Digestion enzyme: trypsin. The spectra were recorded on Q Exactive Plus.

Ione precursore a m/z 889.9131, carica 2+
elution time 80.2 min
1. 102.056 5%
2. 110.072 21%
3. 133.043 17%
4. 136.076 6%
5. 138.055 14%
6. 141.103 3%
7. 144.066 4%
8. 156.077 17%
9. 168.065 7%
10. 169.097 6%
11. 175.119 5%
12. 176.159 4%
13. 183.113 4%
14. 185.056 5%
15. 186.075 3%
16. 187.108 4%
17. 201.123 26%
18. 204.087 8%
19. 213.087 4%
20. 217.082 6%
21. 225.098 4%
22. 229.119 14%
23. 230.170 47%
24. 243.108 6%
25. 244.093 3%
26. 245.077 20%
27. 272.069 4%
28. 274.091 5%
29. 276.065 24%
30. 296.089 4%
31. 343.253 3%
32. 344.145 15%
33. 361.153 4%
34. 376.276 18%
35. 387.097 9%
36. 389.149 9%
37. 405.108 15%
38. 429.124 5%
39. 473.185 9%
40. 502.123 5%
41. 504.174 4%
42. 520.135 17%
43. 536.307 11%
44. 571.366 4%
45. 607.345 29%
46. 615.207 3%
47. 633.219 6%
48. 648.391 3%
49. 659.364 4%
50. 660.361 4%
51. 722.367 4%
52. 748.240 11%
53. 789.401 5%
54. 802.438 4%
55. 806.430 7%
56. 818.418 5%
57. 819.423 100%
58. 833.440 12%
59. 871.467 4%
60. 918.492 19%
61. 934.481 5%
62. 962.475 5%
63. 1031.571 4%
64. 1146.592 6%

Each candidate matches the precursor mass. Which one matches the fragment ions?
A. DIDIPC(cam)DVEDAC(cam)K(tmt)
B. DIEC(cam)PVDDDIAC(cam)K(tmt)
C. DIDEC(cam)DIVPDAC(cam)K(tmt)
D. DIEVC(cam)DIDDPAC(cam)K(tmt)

Answer: C (DIDEC(cam)DIVPDAC(cam)K(tmt)). Number of matched b and y ions: 6 for A, 4 for B, 13 for C and 5 for D.

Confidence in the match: high, 99%
Explained peaks:
- 376.276: y1 +K(tmt)
- 536.307: y2 +C(cam)
- 607.345: y3 +A
- 722.367: y4 +D
- 819.423: y5 +P
- 918.492: y6 +V
- 1031.571: y7 +I
- 1146.592: y8 +D
- 229.119: b2 +DI
- 344.145: b3 +D
- 473.185: b4 +E
- 633.219: b5 +C(cam)
- 748.240: b6 +D
- 615.207: b5-18
- 201.123: a2
- 213.087: int(PD)
- 217.082: int(DE-28)
- 245.077: int(DE)
- 276.065: int(C(cam)D)
- 387.097: int(DEC(cam)-18)
- 389.149: int(C(cam)DI)
- 405.108: int(DEC(cam))
- 520.135: int(DEC(cam)D)
- 102.056: imm(E)
- 133.043: imm(C(cam))
- 230.170: tag ion